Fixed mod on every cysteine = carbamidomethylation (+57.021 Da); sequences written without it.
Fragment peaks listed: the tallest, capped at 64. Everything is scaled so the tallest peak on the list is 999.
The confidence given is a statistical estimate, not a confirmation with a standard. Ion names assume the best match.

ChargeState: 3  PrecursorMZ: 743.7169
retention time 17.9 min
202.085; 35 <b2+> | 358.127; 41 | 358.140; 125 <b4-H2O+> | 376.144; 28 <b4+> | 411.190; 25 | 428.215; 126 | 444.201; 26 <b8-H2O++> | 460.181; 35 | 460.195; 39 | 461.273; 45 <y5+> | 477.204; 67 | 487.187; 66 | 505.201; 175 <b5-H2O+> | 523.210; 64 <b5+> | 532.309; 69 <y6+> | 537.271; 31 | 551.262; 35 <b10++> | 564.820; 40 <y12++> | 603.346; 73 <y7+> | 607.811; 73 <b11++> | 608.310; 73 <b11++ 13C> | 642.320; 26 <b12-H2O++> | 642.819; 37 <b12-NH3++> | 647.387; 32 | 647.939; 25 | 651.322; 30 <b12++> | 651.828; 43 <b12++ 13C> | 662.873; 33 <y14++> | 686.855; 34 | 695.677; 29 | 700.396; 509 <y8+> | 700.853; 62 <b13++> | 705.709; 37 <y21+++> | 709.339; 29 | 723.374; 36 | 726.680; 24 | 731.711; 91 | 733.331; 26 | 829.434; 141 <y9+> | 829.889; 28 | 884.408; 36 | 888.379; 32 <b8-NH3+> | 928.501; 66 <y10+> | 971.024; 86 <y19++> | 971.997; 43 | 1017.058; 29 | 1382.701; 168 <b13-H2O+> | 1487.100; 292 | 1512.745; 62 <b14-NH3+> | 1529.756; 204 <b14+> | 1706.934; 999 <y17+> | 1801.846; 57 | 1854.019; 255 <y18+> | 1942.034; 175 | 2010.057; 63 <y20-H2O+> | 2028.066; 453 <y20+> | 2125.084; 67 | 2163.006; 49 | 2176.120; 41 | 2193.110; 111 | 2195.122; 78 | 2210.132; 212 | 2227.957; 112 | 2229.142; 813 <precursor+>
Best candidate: NSSSFPERPVISVEPAALSGGK (secure, 99%)
Modifications: none; Molecular formula: C97H157N27O33; Precursor mass error: -6.7 ppm; Backbone bonds with an ion: 14 of 21; Protein's organism: Akkermansia muciniphila

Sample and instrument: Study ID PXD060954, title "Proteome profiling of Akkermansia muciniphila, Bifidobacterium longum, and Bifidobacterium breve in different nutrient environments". Species of origin: Akkermansia muciniphila ATCC BAA-835. Experimental condition: strain: ATCC BAA-835; treatment: monoculture; medium: BHI base medium; material: cell pellet; time: 24 h. Digestion: trypsin. Spectra from timsTOF Pro.